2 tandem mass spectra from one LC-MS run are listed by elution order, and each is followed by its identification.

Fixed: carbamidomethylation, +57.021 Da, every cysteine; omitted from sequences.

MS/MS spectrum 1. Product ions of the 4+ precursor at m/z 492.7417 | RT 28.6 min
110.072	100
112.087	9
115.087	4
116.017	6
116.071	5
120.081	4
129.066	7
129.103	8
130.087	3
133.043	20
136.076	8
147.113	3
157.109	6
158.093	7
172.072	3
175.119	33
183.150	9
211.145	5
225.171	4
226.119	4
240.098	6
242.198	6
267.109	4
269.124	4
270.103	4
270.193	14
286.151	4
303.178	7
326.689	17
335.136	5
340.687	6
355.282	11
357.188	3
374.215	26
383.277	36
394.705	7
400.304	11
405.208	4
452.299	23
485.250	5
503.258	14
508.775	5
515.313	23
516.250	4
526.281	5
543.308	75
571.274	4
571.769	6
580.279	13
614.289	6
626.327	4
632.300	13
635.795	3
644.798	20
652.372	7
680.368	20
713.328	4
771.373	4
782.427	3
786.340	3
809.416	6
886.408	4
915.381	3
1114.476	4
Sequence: RILCHEQQDREEAQR (confident)
Monoisotopic mass: 1966.9392 Da
Mass error: -0.7 ppm
Precursor neutral mass: 1966.938 Da
Peak labels: 110.072 = imm(H), 112.087 = imm(R-NH3), 133.043 = imm(C(cam)), 157.109 = y1-H2O, 158.093 = y1-NH3, 175.119 = y1, 242.198 = a2, 267.109 = int(HE), 270.193 = b2, 286.151 = y2-NH3, 303.178 = y2, 340.687 = b5++, 355.282 = a3, 357.188 = y3-NH3, 374.215 = y3, 383.277 = b3, 394.705 = y6++, 405.208 = b6++, 485.250 = y4-H2O, 503.258 = y4, 515.313 = a4, 516.250 = y8++, 526.281 = b4-NH3, 543.308 = b4, 571.274 = y9-H2O++, 571.769 = y9-NH3++, 580.279 = y9++, 614.289 = y5-H2O, 632.300 = y5, 635.795 = y10-H2O++, 644.798 = y10++, 652.372 = a5, 680.368 = b5, 713.328 = y11++, 771.373 = y6-NH3, 809.416 = b6, 886.408 = y7-NH3

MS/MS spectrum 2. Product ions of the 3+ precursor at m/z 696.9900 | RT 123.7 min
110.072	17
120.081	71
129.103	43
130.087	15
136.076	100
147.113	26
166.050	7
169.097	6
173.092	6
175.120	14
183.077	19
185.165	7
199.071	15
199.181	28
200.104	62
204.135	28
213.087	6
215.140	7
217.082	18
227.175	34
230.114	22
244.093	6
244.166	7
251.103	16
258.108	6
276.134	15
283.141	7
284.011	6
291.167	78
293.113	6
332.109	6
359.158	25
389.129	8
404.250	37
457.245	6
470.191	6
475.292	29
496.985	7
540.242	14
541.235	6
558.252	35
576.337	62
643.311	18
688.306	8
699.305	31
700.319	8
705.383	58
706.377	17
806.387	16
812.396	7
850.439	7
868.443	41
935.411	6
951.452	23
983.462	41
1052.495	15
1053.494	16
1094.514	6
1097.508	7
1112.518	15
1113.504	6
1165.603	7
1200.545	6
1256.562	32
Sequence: AQTQEFQGSEDYETALSGK (probable)
Monoisotopic mass: 2087.9284 Da
Mass error: +9.5 ppm
Precursor neutral mass: 2087.948 Da
Peak labels: 120.081 = imm(F), 129.103 = y1-H2O, 130.087 = y1-NH3, 136.076 = imm(Y), 147.113 = y1, 173.092 = int(TA), 183.077 = b2-NH3, 199.071 = int(SE-H2O), 200.104 = b2, 204.135 = y2, 217.082 = int(SE), 230.114 = int(QT), 258.108 = int(QE), 276.134 = int(FQ), 283.141 = b3-H2O, 291.167 = y3, 293.113 = int(YE), 332.109 = int(SED), 359.158 = int(TQE), 389.129 = int(GSED), 404.250 = y4, 475.292 = y5, 540.242 = b5-H2O, 558.252 = b5, 576.337 = y6, 705.383 = y7, 850.439 = y8-H2O, 868.443 = y8, 983.462 = y9, 1094.514 = y10-H2O, 1112.518 = y10, 1256.562 = y12
Likely also present: TRNPDDITNEEYGEFYK, charge 3, m/z 697.65; its peaks: 457.245 = y3, 643.311 = y5, 699.305 = b6, 812.396 = b7, 935.411 = y7

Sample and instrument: The sample comes from Homo sapiens. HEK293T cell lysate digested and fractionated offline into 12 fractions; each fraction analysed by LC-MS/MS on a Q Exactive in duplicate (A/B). Proteins were proteolysed with trypsin. Fragmentation = HCD.